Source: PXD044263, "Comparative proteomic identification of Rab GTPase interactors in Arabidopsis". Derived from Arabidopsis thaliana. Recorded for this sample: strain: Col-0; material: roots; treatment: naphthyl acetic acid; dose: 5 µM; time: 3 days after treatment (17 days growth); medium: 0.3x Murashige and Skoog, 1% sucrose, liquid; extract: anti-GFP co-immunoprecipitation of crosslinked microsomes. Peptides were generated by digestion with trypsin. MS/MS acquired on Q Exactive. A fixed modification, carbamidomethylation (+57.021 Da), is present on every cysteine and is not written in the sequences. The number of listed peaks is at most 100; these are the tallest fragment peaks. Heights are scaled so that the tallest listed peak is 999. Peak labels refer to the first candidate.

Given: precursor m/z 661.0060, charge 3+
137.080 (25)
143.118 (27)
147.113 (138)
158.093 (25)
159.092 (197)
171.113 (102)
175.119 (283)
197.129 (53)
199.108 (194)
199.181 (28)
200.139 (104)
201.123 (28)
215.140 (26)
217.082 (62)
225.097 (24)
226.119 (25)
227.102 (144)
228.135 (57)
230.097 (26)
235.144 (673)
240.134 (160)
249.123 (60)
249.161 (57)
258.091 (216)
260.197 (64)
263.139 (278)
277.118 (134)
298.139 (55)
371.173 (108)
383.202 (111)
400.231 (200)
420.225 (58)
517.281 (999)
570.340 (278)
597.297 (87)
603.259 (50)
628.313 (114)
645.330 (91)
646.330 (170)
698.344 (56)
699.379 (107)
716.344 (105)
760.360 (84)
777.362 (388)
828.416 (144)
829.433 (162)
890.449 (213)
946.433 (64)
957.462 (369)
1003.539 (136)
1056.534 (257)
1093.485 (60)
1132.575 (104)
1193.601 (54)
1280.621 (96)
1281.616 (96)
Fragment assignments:
147.11: y1
260.20: y2
420.23: y3
517.28: y4
646.33: y5
777.36: y6
890.45: y7
1003.54: y8
1132.58: y9
263.14: b2
628.31: y5-H2O
235.14: a2
197.13: internal LT-H2O
215.14: internal LT
217.08: internal TD
227.10: internal EP
230.10: internal PC-CO
258.09: internal PC
371.17: internal PCL
Best candidate: VYLTDEKELIMEPCLK
Probability correct: 99%
Mods: only the fixed ones
Molecular formula: C88H145N19O28S2
Precursor error: +0.7 ppm
Bonds covered: 10 of 15
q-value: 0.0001
Neutral mass: 1979.996 Da
Looks chimeric with: TPEAWLSHVEEEGLPQR, charge 3, m/z 659.99; its peaks: y1 175.12, b2 199.11, y3 400.23, y5 570.34, y6 699.38, y8 957.46, y9 1056.53, y11 1280.62